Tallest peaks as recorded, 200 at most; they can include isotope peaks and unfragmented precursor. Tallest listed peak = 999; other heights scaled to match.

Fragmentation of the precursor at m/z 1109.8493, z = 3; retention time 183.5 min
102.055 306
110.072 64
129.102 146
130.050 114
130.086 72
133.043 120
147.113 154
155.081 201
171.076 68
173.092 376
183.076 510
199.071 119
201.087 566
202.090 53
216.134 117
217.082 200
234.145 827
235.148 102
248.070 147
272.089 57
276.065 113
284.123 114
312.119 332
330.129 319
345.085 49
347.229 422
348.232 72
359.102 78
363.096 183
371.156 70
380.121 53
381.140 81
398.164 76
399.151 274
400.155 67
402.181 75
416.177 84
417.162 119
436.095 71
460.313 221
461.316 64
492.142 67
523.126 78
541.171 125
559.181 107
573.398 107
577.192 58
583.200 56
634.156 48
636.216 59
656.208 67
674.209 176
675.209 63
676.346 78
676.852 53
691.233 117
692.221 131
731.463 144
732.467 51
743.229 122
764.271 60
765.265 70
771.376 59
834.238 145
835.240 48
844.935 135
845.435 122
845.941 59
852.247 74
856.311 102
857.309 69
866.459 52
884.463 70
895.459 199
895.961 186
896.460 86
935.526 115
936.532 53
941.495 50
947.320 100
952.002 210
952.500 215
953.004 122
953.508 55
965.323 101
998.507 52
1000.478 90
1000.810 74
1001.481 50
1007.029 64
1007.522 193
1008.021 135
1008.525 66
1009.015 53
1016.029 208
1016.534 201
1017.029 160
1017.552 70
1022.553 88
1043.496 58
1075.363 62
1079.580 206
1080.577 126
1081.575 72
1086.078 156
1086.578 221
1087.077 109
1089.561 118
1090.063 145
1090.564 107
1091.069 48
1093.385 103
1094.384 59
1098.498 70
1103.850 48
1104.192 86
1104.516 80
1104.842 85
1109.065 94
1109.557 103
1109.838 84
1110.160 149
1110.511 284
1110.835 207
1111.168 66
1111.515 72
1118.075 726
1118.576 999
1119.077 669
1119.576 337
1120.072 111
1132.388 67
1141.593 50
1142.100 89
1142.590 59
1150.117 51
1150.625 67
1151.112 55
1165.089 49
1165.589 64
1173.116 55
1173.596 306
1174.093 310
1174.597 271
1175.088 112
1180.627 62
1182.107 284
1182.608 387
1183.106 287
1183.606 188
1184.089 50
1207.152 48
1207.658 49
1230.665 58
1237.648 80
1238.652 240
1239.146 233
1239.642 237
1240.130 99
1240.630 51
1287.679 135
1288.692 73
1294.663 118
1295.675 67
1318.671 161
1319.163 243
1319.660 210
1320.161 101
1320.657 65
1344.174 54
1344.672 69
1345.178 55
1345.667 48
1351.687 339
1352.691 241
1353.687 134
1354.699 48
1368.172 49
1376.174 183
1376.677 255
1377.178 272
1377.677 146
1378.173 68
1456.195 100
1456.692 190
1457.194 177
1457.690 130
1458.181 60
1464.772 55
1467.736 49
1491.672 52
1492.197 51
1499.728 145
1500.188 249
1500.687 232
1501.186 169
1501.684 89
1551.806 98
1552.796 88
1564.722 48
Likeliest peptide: EAESC[Carbamidomethyl]DC[Carbamidomethyl]LQGFQLTHSLGGGTGSGM[Oxidation]GTLLLSK
How sure: weak, 50%
Other possibilities: EAESC[Carbamidomethyl]DC[Carbamidomethyl]LQGFQLTHSLGGGTGSGM[Oxidation]GTLLISK (weak, 50%)
I/L variants: identical fragment masses.
Measured neutral mass: 3326.526 Da
Peaks accounted for for the first candidate:
a(1)+	102.055
H immonium	110.072
y(1)-H2O+	129.102
y(1)-NH3+	130.086
C(cam) immonium	133.043
y(1)+	147.113
a(2)+	173.092
b(2)-H2O+	183.076
int ES-H2O	199.071
b(2)+	201.087
b(2)+ iso1	202.090
y(2)-H2O+	216.134
int ES	217.082
y(2)+	234.145
y(2)+ iso1	235.148
int SC[Carbamidomethyl]	248.070
int C[Carbamidomethyl]D	276.065
b(3)-H2O+	312.119
b(3)+	330.129
int SC[Carbamidomethyl]D-H2O	345.085
y(3)+	347.229
y(3)+ iso1	348.232
int SC[Carbamidomethyl]D	363.096
b(4)-H2O+	399.151
b(4)-H2O+ iso1	400.155
int C[Carbamidomethyl]LQ	402.181
b(4)+	417.162
int C[Carbamidomethyl]DC[Carbamidomethyl]	436.095
y(4)+	460.313
y(4)+ iso1	461.316
int ESC[Carbamidomethyl]D	492.142
int SC[Carbamidomethyl]DC[Carbamidomethyl]	523.126
b(5)-H2O+	559.181
y(5)+	573.398
b(5)+	577.192
b(6)-H2O+	674.209
b(6)-H2O+ iso1	675.209
y(15)++	676.346
y(15)++ iso1	676.852
b(6)+	692.221
y(7)+	731.463
y(7)+ iso1	732.467
b(7)-H2O+	834.238
b(7)-H2O+ iso1	835.240
y(18)++	844.935
y(18)++ iso1	845.435
y(18)++ iso2	845.941
b(7)+	852.247
y(19)++	895.459
y(19)++ iso1	895.961
y(19)++ iso2	896.460
y(9)+	935.526
y(9)+ iso1	936.532
b(8)-H2O+	947.320
y(20)++	952.002
y(20)++ iso1	952.500
y(20)++ iso2	953.004
y(20)++ iso3	953.508
b(8)+	965.323
y(21)-H2O++	1007.029
y(21)-NH3++	1007.522
y(21)-NH3++ iso1	1008.021
y(21)-NH3++ iso2	1008.525
y(21)++	1016.029
y(21)++ iso1	1016.534
y(21)++ iso2	1017.029
y(10)+	1022.553
y(11)+	1079.580
y(11)+ iso1	1080.577
y(11)+ iso2	1081.575
y(23)-CH4SO++	1086.078
y(23)-CH4SO++ iso1	1086.578
y(23)-CH4SO++ iso2	1087.077
y(22)++	1089.561
y(22)++ iso1	1090.063
y(22)++ iso2	1090.564
y(22)++ iso3	1091.069
b(9)+	1093.385
b(9)+ iso1	1094.384
parent-H2O+++	1103.850
parent-H2O+++ iso1	1104.192
y(23)++	1118.075
y(23)++ iso1	1118.576
y(23)++ iso2	1119.077
y(23)++ iso3	1119.576
y(24)-NH3++	1173.596
y(24)-NH3++ iso1	1174.093
y(24)-NH3++ iso2	1174.597
y(24)-NH3++ iso3	1175.088
y(12)+	1180.627
y(24)++	1182.107
y(24)++ iso1	1182.608
y(24)++ iso2	1183.106
y(24)++ iso3	1183.606
y(14)-CH4SO+	1230.665
y(13)+	1237.648
y(25)++	1238.652
y(25)++ iso1	1239.146
y(25)++ iso2	1239.642
y(14)+	1294.663
y(14)+ iso1	1295.675
y(26)++	1318.671
y(26)++ iso1	1319.163
y(26)++ iso2	1319.660
y(26)++ iso3	1320.161
y(27)-CH4SO++	1344.174
y(27)-CH4SO++ iso1	1344.672
y(27)-CH4SO++ iso2	1345.178
y(15)+	1351.687
y(15)+ iso1	1352.691
y(15)+ iso2	1353.687
y(15)+ iso3	1354.699
y(27)++	1376.174
y(27)++ iso1	1376.677
y(27)++ iso2	1377.178
y(27)++ iso3	1377.677
y(28)++	1456.195
y(28)++ iso1	1456.692
y(28)++ iso2	1457.194
y(28)++ iso3	1457.690
y(16)+	1464.772
y(17)+	1551.806
y(17)+ iso1	1552.796

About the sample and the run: The sample derives from Homo sapiens. The sample: material: prostate tissue (FFPE); method: Super-SILAC spike-in, Q Exactive; extract: whole cell protein extract, FASP, SAX fractionated. Digestion enzyme: trypsin. Precursor fragmentation: HCD.